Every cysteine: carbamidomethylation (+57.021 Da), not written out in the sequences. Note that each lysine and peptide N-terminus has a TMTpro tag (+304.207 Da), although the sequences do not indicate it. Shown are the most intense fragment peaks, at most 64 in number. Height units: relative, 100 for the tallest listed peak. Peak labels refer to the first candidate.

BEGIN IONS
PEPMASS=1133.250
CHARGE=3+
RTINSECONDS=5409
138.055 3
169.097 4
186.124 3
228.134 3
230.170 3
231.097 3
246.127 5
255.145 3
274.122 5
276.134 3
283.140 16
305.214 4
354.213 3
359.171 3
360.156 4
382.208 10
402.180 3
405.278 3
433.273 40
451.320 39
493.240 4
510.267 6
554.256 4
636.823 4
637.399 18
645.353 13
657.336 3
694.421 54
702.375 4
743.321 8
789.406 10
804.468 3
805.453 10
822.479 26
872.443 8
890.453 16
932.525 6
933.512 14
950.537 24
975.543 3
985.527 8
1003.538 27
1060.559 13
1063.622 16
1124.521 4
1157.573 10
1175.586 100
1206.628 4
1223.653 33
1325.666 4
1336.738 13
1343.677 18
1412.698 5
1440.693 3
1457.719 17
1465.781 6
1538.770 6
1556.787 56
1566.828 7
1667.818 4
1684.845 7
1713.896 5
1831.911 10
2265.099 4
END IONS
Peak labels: y1 +K at 451.32, y2 +W at 637.40, y3 +G at 694.42, y4 +Q at 822.48, y5 +Q at 950.54, y6 +I at 1063.62, y7 +C at 1223.65, y8 +I at 1336.74, y9 +E at 1465.78, y10 +T at 1566.83, y11 +F at 1713.90, b1 +Q at 433.27, b3 +PD at 645.35, b4 +G at 702.38, b5 +S at 789.41, b6 +T at 890.45, b7 +L at 1003.54, b8 +G at 1060.56, b9 +D at 1175.59, b11 +PA at 1343.68, b12 +N at 1457.72, b13 +V at 1556.79, b14 +Q at 1684.85, b15 +F at 1831.91, y4-H2O at 804.47, y4-NH3 at 805.45, y5-NH3 at 933.51, y7-NH3 at 1206.63, b6-H2O at 872.44, b7-H2O at 985.53, b9-H2O at 1157.57, b11-H2O at 1325.67, b12-NH3 at 1440.69, b13-H2O at 1538.77, b14-NH3 at 1667.82, a1 at 405.28, a7 at 975.54, int PA at 169.10, int VQ at 228.13, int TE at 231.10, int IC-CO at 246.13, int IC at 274.12, int QF at 276.13, int PAN at 283.14, int PANV at 382.21, int CIQ at 402.18, int PANVQ at 510.27, int PANVQF at 657.34, tag ion at 305.21
Candidate peptides:
* QPDGSTLGDPANVQFTEICIQQGWK (99%)
Mods: only the fixed ones | Chemical formula: C137[13C]14H235N35[15N]4O47S | Calculated mass: 3396.7269 Da | Explained intensity: 92% | Source protein: Nitric oxide synthase 1 (Nos1, P29476) | Measured neutral mass: 3396.728 Da | Stretches of unproven order: P2-D3, P10-A11

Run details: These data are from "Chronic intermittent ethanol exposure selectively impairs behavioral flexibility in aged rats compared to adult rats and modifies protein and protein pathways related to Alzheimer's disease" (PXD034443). Species of origin: Rattus norvegicus. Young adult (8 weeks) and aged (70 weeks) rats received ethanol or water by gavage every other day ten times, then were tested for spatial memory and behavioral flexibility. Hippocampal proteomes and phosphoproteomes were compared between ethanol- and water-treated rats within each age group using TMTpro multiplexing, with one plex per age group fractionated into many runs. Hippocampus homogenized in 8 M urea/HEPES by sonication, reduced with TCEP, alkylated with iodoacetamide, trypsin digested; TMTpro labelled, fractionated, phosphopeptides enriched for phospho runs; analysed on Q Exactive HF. Recorded for this sample: material: hippocampus; time: young adult (8 weeks old at start); tmt mix: ethanol gavage and water gavage rats; fraction: 24. The digesting enzyme was trypsin. For these measurements the instrument was Q Exactive HF.